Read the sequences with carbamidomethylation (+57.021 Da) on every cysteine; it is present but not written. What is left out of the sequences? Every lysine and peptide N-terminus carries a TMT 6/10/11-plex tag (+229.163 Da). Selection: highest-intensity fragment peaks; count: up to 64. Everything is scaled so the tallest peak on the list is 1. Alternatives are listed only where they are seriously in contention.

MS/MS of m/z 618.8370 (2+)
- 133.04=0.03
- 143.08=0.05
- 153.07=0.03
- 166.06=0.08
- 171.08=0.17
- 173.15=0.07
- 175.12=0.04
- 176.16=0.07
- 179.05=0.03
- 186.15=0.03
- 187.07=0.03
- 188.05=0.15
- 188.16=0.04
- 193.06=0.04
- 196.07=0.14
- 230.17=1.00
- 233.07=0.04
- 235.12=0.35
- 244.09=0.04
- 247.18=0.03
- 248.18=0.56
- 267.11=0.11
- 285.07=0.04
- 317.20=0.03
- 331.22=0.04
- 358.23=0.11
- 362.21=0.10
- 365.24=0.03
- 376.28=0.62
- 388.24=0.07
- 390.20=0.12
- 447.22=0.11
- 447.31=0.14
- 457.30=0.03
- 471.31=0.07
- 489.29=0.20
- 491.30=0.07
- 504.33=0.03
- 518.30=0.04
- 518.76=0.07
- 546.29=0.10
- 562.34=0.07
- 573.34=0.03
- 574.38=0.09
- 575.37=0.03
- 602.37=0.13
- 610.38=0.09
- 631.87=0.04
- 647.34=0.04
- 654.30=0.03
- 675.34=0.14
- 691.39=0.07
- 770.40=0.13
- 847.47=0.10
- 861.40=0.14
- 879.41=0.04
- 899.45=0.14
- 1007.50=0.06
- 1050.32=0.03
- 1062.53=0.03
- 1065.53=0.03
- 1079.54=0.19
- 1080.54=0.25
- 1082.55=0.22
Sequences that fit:
1. CGVEADK (0.99)
Modified residues: only the fixed ones; Elemental formula: C46[13C]8H91N11[15N]2O17S; Mass error: +0.7 ppm; Intensity explained: 38%; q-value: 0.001; Protein match: Cyclin-T2 (CCNT2, O60583); Species: Homo sapiens
Peaks accounted for: 376.28 y1; 491.30 y2; 562.34 y3; 691.39 y4; 847.47 y6; 390.20 b1; 447.22 b2; 546.29 b3; 675.34 b4; 861.40 b6; 362.21 a1; 518.30 a3; 647.34 a4; 133.04 imm C(cam); 230.17 tag ion

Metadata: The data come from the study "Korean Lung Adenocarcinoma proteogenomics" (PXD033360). Sample from Homo sapiens. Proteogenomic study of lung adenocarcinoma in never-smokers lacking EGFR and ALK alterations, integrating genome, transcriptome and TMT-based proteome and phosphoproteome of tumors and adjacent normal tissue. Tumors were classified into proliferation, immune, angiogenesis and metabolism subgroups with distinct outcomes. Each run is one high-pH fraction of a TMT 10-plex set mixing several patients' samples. Sample conditions: material: lung tissue; clinical group: never-smoker lung adenocarcinoma without EGFR or ALK alteration; extract: tryptic peptides, high-pH reversed-phase fraction, global proteome; fraction: 1. The digestion used trypsin. Recorded with HCD fragmentation (instrument: Q Exactive).